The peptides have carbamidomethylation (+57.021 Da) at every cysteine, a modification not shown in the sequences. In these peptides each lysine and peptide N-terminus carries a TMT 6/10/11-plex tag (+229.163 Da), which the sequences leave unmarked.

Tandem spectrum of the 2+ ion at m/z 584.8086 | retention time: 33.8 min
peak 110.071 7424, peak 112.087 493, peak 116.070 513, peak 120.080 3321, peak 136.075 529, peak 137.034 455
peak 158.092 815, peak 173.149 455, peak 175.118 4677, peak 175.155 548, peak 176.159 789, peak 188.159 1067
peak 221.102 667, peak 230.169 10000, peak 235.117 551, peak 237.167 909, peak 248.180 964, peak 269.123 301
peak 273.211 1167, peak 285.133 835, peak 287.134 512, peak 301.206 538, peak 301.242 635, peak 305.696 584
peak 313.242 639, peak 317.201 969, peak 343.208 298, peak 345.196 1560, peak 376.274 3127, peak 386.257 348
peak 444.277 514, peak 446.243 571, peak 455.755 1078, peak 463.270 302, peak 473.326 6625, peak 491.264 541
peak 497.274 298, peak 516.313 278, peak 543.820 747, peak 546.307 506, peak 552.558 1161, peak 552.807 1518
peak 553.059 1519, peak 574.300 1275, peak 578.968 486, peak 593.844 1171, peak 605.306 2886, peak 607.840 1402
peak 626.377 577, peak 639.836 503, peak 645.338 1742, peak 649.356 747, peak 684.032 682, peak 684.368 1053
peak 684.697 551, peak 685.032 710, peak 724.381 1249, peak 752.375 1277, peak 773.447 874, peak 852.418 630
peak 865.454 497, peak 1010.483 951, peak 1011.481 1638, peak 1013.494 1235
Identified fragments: 175.118 [y1 +R], 852.418 [y7], 317.201 [b1 +S], 491.264 [b3 +SS], 605.306 [b4 +N], 752.375 [b5 +F], 865.454 [b6 +I], 158.092 [y1-17], 287.134 [y2-17], 463.270 [a3], 724.381 [a5], 112.087 [immonium R-17], 120.080 [immonium F], 230.169 [intact tag]
Top candidate: SSSNFIER 0.99
Mods: only the fixed ones
Molecular formula: C47[13C]4H82N13[15N]O17
Theoretical neutral mass: 1167.6087 Da
Error: -5.2 ppm
Bond coverage: 6 of 7
Taxon: Mus musculus
Neutral mass: 1167.603 Da
Residues whose order the peaks leave open: none

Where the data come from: The material is from Mus musculus. The sample: material: CD4+ T cell blasts; extract: streptavidin affinity purification; mixed: p110δ-AviTag vs control pull-down, unstimulated vs TCR-stimulated. enzyme=trypsin. Tandem mass spectra were obtained on Q Exactive Plus by means of HCD fragmentation.